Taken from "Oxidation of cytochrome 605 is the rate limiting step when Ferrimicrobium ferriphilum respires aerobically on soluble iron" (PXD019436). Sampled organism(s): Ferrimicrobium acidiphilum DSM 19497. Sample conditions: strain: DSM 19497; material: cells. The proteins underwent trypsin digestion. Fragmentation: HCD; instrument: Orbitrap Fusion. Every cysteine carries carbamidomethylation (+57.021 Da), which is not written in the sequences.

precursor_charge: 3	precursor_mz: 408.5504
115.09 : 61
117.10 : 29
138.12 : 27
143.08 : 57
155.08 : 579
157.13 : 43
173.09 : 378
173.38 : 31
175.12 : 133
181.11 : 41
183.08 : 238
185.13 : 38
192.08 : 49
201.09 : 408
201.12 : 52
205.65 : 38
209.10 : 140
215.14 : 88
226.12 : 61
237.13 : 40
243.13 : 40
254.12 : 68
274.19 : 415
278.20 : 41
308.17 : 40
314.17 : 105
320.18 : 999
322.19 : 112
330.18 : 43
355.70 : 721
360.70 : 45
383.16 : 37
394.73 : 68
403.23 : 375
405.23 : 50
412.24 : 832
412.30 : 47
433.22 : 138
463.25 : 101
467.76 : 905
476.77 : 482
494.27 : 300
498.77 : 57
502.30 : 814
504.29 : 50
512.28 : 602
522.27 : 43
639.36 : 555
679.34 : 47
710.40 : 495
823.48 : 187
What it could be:
- EAAELAHVEVR (confidence 99%)
Mods: none
Calculated mass: 1222.6306 Da
Mass error: -1.0 ppm
Intensity explained: 83%
Bond coverage: 9 of 10
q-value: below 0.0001
Residues the ladder does not order: E1-A2
Annotated peaks:
- y1, 175.12
- y2, 274.19
- y3, 403.23
- y4, 502.30
- y5, 639.36
- y5++, 320.18
- y6, 710.40
- y6++, 355.70
- y7, 823.48
- y7++, 412.24
- y8++, 476.77
- y9++, 512.28
- b2, 201.09
- y8-H2O++, 467.76
- b2-H2O, 183.08
- b3-H2O, 254.12
- b4-H2O, 383.16
- a2, 173.09
- int(AA-CO), 115.09
- int(AA), 143.08
- int(LA-CO), 157.13
- int(AH-CO), 181.11
- int(LA), 185.13
- int(AH), 209.10
- int(EL-CO), 215.14
- int(HV), 237.13
- int(EL), 243.13
- int(AHV), 308.17
- int(AEL), 314.17
- int(LAH), 322.19